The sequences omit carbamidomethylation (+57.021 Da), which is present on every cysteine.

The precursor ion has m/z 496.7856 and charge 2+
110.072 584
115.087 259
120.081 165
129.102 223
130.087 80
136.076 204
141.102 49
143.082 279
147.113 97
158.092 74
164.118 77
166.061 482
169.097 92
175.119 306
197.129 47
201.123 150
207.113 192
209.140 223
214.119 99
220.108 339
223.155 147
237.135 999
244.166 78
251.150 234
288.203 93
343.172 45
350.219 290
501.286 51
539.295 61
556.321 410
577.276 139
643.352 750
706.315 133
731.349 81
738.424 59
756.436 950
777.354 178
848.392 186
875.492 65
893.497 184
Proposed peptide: VHLSPVAGGR
ID confidence: 0.99
Formula: C43H73N15O12
Backbone bonds with an ion: 5 of 9
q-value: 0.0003
Order not fixed by the main ion series: P5-G9
Peak assignments: imm H = 110.072; y1-NH3 = 158.092; y1 = 175.119; internal PV = 197.129; internal LS = 201.123; a2 = 209.140; internal HL-CO = 223.155; b2 = 237.135; internal HL = 251.150; y4-NH3 = 343.172; b3 = 350.219; y6-NH3 = 539.295; y6 = 556.321; y7 = 643.352; y8-H2O = 738.424; y8 = 756.436; y9-H2O = 875.492; y9 = 893.497

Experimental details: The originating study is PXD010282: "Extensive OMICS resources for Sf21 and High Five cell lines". Species listed for the study: Spodoptera frugiperda and Trichoplusia ni. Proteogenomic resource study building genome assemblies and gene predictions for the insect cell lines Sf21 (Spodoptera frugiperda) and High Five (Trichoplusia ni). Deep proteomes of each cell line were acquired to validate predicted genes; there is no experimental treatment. Sample details: strain: Sf21; material: cells; extract: tryptic peptides, high pH reversed-phase prefractionated; method: MaxQuant Andromeda peak list, HCD FTMS. Digestion of the proteins employed trypsin. Charge deconvolution was applied to those fragments whose charge was readable.